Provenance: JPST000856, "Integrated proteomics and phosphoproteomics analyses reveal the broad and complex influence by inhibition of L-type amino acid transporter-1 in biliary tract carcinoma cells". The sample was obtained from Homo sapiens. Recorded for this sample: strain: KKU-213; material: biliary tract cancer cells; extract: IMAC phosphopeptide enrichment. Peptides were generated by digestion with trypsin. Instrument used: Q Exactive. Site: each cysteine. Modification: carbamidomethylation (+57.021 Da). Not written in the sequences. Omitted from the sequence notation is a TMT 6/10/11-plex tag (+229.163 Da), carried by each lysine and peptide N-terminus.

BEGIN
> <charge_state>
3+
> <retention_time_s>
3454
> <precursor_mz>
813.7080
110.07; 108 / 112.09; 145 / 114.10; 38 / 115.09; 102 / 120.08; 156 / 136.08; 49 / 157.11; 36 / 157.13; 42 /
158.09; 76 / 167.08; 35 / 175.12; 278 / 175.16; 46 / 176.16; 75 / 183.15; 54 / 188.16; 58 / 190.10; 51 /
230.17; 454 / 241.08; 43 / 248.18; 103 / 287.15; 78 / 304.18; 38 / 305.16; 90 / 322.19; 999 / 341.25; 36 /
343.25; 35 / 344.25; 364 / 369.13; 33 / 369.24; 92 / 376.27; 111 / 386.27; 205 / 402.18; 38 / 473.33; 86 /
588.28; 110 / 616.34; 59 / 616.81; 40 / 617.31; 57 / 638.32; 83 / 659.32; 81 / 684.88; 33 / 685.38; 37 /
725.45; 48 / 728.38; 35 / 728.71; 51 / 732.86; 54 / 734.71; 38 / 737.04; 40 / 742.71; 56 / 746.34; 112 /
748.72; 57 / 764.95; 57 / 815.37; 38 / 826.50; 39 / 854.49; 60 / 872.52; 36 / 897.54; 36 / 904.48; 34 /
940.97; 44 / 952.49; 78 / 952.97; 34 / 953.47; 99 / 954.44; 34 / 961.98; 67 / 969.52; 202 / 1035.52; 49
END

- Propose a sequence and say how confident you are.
  * RPLEEDFRRS[Phospho]PT[Phospho]EDFR: firm, 99%

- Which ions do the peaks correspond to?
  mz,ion
322.19,y2
230.17,whole tag
175.12,y1
386.27,b1
969.52,b6
120.08,imm(F)
112.09,imm(R-NH3)
746.34,y6-H3PO4
305.16,y2-NH3
952.49,b6-NH3
158.09,y1-NH3
854.49,b5
725.45,b4
826.50,a5
304.18,y2-H2O
157.11,y1-H2O

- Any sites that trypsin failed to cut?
  The missed-cleavage count is 2, with no cut after R8 and R9.

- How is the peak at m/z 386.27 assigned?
  That's b1 at m/z 386.27, in other words the first residue (R), charge 1+.

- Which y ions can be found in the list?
  y1 and y2.